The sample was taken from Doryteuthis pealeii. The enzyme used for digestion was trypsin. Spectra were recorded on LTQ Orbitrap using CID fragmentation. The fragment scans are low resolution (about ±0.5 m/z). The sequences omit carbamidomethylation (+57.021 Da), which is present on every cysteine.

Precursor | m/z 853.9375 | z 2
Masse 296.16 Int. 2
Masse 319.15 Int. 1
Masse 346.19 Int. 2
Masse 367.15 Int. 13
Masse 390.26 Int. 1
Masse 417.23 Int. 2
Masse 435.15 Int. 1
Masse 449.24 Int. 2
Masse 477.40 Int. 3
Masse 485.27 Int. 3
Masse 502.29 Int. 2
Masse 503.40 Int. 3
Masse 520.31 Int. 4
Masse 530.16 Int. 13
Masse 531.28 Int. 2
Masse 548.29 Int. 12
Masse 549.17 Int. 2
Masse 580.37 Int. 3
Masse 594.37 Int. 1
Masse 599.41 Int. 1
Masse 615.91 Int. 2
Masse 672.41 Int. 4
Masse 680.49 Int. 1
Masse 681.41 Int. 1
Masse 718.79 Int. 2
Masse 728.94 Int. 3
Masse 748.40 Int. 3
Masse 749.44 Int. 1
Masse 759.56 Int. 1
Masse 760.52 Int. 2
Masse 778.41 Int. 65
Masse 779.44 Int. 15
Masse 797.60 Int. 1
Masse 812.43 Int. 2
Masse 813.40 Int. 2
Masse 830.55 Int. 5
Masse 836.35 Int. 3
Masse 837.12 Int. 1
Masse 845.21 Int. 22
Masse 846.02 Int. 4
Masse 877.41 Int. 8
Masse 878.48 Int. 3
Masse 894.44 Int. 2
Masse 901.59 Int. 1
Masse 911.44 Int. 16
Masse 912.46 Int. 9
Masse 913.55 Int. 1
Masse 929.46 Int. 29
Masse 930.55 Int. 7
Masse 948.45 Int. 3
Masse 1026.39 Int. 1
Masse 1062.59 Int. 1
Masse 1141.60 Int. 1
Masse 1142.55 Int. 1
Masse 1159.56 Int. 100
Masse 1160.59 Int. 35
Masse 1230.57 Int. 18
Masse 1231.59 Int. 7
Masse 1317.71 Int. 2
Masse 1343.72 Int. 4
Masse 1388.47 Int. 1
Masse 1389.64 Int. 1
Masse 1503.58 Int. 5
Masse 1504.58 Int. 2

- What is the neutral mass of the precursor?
  By the relation M = (m/z − 1.00728) × 2, M is 1705.860 Da.

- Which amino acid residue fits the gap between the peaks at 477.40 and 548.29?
  Subtraction gives 70.89, which matches the residue mass of alanine (A) (71.04).

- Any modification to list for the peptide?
  No reportable modification.

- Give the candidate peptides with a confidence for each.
  YSILAPNAVPSGFADGK
P(correct): 0.99

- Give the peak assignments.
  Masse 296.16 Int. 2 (?)
Masse 319.15 Int. 1 (y3+)
Masse 346.19 Int. 2 (?)
Masse 367.15 Int. 13 (?)
Masse 390.26 Int. 1 (?)
Masse 417.23 Int. 2 (?)
Masse 435.15 Int. 1 (?)
Masse 449.24 Int. 2 (?)
Masse 477.40 Int. 3 (b4+)
Masse 485.27 Int. 3 (?)
Masse 502.29 Int. 2 (?)
Masse 503.40 Int. 3 (?)
Masse 520.31 Int. 4 (?)
Masse 530.16 Int. 13 (b5-H2O+)
Masse 531.28 Int. 2 (b5-H2O+ isotope)
Masse 548.29 Int. 12 (b5+)
Masse 549.17 Int. 2 (b5+ isotope)
Masse 580.37 Int. 3 (y12++)
Masse 594.37 Int. 1 (?)
Masse 599.41 Int. 1 (?)
Masse 615.91 Int. 2 (?)
Masse 672.41 Int. 4 (y14++)
Masse 680.49 Int. 1 (?)
Masse 681.41 Int. 1 (?)
Masse 718.79 Int. 2 (?)
Masse 728.94 Int. 3 (y15++)
Masse 748.40 Int. 3 (?)
Masse 749.44 Int. 1 (?)
Masse 759.56 Int. 1 (?)
Masse 760.52 Int. 2 (?)
Masse 778.41 Int. 65 (y8+)
Masse 779.44 Int. 15 (y8+ isotope)
Masse 797.60 Int. 1 (?)
Masse 812.43 Int. 2 (b8-H2O+)
Masse 813.40 Int. 2 (?)
Masse 830.55 Int. 5 (b8+)
Masse 836.35 Int. 3 (?)
Masse 837.12 Int. 1 (?)
Masse 845.21 Int. 22 (precursor-H2O++)
Masse 846.02 Int. 4 (?)
Masse 877.41 Int. 8 (y9+)
Masse 878.48 Int. 3 (y9+ isotope)
Masse 894.44 Int. 2 (?)
Masse 901.59 Int. 1 (?)
Masse 911.44 Int. 16 (b9-H2O+)
Masse 912.46 Int. 9 (?)
Masse 913.55 Int. 1 (?)
Masse 929.46 Int. 29 (b9+)
Masse 930.55 Int. 7 (?)
Masse 948.45 Int. 3 (y10+)
Masse 1026.39 Int. 1 (?)
Masse 1062.59 Int. 1 (?)
Masse 1141.60 Int. 1 (?)
Masse 1142.55 Int. 1 (?)
Masse 1159.56 Int. 100 (y12+)
Masse 1160.59 Int. 35 (y12+ isotope)
Masse 1230.57 Int. 18 (y13+)
Masse 1231.59 Int. 7 (y13+ isotope)
Masse 1317.71 Int. 2 (b13+)
Masse 1343.72 Int. 4 (y14+)
Masse 1388.47 Int. 1 (?)
Masse 1389.64 Int. 1 (?)
Masse 1503.58 Int. 5 (b15+)
Masse 1504.58 Int. 2 (b15+ isotope)